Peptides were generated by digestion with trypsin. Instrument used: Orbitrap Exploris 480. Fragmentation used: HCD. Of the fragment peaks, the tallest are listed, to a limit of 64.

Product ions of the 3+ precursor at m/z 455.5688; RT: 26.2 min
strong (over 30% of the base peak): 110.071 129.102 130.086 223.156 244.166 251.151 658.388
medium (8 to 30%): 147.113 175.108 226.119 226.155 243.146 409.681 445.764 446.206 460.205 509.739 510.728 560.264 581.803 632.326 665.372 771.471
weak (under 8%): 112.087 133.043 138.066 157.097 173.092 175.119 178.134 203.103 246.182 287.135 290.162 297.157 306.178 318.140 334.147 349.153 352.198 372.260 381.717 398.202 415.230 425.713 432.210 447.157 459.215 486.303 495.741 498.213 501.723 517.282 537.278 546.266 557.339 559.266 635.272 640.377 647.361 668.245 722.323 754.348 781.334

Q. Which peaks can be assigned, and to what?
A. 147.113 = y1, 246.182 = y2, 306.178 = y5 2+, 517.282 = y8 2+, 581.803 = y9 2+, 632.326 = y10 2+, 203.103 = b2, 754.348 = b6, 446.206 = b7 2+, 510.728 = b8 2+, 560.264 = b9 2+, 129.102 = y1-H2O, 130.086 = y1-NH3, 501.723 = b8-H2O 2+, 175.108 = a2, 110.071 = imm H, 112.087 = imm R-NH3

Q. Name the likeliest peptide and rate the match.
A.
- TTEERHHEVVK (confidence 99%)

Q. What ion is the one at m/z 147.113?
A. The signal at m/z 147.113 corresponds to y1, namely the last residue (K), charge 1+.

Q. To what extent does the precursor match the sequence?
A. Taking 455.5688 as the calculated m/z, the error equals +0.1 ppm.